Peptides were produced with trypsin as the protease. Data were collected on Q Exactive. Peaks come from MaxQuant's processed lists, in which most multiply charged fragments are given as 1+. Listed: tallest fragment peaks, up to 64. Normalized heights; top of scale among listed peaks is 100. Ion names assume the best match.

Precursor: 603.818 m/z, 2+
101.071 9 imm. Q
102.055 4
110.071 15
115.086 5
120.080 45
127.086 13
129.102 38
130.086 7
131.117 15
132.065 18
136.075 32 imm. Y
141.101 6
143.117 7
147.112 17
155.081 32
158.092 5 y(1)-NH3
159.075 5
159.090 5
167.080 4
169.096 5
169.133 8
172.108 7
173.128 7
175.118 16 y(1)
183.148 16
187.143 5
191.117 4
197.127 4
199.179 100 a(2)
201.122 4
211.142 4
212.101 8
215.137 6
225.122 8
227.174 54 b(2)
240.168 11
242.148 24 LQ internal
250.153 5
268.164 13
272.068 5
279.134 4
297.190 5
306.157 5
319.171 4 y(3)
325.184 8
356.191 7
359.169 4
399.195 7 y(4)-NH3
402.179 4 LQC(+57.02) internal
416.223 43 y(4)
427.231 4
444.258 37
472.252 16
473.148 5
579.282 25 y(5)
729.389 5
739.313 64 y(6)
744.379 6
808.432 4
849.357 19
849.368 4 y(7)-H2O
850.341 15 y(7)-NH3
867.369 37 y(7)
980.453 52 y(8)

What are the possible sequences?
LILQC(+57.02)YPSGR (very strong, 99%)

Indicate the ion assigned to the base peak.
m/z: 199.179 | Ion: a(2) | Description: the first 2 residues (LI), charge 1+, minus CO

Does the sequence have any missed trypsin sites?
Count: 0.

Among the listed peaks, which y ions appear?
y1, y3, y4, y5, y6, y7 and y8.